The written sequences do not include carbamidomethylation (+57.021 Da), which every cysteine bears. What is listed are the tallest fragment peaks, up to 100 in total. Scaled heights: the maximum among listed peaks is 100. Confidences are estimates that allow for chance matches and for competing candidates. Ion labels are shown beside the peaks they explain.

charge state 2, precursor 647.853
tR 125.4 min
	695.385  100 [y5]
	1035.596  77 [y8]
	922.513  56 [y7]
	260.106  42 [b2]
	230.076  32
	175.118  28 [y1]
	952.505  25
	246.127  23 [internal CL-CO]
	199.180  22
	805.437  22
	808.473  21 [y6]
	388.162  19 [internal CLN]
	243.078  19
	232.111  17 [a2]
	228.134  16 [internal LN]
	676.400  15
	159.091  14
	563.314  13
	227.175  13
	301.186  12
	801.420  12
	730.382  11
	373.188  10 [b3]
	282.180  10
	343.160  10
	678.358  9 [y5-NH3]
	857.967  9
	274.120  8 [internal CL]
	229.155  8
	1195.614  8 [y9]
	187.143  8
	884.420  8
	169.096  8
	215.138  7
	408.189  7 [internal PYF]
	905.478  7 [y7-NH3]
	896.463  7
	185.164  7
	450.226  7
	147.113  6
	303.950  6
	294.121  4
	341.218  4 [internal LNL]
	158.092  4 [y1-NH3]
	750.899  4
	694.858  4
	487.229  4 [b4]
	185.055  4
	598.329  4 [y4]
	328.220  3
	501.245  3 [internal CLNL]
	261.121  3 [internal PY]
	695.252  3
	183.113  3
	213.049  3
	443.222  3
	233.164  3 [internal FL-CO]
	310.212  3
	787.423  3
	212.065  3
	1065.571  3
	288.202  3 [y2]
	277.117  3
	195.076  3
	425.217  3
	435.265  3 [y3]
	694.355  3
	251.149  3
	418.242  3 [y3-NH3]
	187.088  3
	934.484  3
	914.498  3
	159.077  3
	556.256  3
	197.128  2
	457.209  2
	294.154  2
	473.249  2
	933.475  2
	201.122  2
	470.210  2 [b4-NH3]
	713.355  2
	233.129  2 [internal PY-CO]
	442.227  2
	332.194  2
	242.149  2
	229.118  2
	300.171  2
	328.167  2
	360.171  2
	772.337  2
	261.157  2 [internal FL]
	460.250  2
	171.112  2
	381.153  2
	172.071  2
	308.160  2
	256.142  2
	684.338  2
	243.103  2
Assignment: VCLNLPYFLR (99%)
Formula: C61H95N15O14S; Calculated mass: 1293.6904 Da; Cleavages seen: 9 of 9

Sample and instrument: This one is from Homo sapiens. Conditions of this sample: material: primary meningeal cells; extract: tryptic digest, total proteome. The digest was prepared with trypsin. The instrument was Q Exactive HF.